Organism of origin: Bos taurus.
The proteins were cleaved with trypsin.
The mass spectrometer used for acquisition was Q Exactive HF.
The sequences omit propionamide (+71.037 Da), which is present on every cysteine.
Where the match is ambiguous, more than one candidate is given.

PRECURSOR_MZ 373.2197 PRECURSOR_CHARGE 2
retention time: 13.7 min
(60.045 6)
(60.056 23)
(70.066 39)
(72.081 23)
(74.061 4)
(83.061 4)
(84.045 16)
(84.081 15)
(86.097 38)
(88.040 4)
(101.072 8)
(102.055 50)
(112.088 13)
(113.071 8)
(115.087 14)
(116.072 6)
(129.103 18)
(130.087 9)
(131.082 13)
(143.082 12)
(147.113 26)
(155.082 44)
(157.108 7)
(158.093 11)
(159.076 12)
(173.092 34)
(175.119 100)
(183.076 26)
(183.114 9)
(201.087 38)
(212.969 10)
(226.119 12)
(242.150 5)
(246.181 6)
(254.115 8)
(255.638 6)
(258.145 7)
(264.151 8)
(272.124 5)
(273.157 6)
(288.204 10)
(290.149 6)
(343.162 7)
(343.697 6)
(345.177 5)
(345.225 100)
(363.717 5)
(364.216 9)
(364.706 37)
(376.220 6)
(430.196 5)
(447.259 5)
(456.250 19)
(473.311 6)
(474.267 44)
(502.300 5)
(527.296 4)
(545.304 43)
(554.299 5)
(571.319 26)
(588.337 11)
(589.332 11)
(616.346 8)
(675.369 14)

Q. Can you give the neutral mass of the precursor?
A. (m/z − 1.00728) × 2 = 744.425 Da.

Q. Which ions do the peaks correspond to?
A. 74.06 [a1]; 84.08 [immonium K-NH3]; 86.10 [immonium L/I]; 112.09 [immonium R-NH3]; 131.08 [a2]; 157.11 [y1-H2O]; 158.09 [y1-NH3]; 159.08 [b2]; 175.12 [y1]; 288.20 [y2]; 345.23 [y3]; 364.22 [p-H2O++]; 364.71 [p-NH3++]; 554.30 [b6-NH3]; 571.32 [b6]

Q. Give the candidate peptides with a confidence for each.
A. TGNKGLR (near certain, 98%)

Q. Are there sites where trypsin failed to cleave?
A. Missed cleavages: 1; C-terminal to K4.

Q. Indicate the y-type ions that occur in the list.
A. y1, y2 and y3.